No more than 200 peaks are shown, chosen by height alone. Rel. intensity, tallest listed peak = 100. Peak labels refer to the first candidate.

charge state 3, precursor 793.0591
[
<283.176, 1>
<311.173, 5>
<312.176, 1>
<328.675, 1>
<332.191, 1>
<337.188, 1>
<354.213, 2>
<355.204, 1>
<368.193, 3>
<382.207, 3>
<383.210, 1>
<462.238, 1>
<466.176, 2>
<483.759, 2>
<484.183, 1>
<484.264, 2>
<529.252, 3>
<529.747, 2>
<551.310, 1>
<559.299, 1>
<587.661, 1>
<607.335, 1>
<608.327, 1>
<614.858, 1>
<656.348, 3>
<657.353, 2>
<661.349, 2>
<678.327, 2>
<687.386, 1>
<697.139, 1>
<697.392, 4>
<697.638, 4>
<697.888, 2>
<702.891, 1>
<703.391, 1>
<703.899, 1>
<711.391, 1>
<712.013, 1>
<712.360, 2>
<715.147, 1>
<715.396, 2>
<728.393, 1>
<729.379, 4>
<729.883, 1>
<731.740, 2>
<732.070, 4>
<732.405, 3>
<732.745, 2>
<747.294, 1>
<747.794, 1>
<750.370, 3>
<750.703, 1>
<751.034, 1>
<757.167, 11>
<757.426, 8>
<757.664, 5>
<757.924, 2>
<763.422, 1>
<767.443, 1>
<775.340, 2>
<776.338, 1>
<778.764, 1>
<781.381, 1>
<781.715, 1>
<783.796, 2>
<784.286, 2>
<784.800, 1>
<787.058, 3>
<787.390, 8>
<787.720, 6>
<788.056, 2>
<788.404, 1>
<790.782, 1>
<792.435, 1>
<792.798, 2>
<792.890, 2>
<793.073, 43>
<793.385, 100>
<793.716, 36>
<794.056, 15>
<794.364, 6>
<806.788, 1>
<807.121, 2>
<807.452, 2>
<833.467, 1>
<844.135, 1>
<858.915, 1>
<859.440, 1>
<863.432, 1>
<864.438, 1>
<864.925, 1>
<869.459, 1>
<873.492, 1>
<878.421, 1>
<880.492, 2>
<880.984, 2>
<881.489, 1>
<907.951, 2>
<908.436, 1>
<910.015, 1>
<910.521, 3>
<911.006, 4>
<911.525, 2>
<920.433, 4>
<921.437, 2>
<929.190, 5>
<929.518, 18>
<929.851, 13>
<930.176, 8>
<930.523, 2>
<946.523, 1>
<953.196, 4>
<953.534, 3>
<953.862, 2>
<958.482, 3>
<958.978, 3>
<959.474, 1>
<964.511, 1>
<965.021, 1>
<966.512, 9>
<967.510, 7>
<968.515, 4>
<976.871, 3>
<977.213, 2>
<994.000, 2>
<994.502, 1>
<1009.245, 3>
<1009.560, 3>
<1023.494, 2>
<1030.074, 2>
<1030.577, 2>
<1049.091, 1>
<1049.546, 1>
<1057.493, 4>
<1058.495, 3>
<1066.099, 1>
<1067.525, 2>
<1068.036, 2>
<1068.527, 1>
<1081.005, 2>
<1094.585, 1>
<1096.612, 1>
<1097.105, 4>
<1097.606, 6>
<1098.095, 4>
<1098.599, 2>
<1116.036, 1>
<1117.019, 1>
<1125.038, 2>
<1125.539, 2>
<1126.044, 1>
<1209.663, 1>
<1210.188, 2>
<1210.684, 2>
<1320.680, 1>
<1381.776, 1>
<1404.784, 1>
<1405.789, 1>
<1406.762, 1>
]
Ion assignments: 332.191: y3, 661.349: y6, 920.433: y9, 1057.493: y10, 529.252: y10^2, 750.370: y14^2, 864.438: y16^2, 907.951: y17^2, 958.482: y18^2, 994.000: y19^2, 1067.525: y20^2, 1125.038: y21^2, 462.238: b4, 382.207: b7^2, 878.421: b8, 1320.680: b12, 729.379: b13^2, 858.915: b16^2, 1023.494: b19^2, 1116.036: b21^2, 787.058: precursor-H2O^3, 787.390: precursor-NH3^3, 729.883: b13^2 13C, 787.720: precursor-NH3^3 13C, 788.056: precursor-NH3^3 13C2, 921.437: y9 13C, 958.978: y18^2 13C, 959.474: y18^2 13C2, 994.502: y19^2 13C, 1058.495: y10 13C, 1125.539: y21^2 13C, 1126.044: y21^2 13C2
Proposed sequence: KDFATSIDKNTVHGSDSLENAK (confident)
Mass error: -0.1 ppm | Share of listed intensity explained: 14% | Cleavages seen: 13 of 21 | Protein match: Nucleoside diphosphate kinase (ndk, Q1D6I7) | Position in protein: 105-126 | Order not fixed by the main ion series: K9-V12, G14-D16, S17-E19, N20-A21
Probable second peptide in the scan: AAPAAPAAQPKPPAPAPEKPAAAKPAAAPAQAGGR (4+, m/z 792.19): 311.173: b4, 559.299: y6, 656.348: y7, 869.459: y10, 966.512: y11

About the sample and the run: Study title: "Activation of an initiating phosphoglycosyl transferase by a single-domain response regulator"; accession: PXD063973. Source organism: Myxococcus xanthus DK 1622. Sample details: strain: DK1622 background; material: cells. Proteolysis: trypsin. Spectra from Orbitrap Exploris 480, fragmentation method HCD.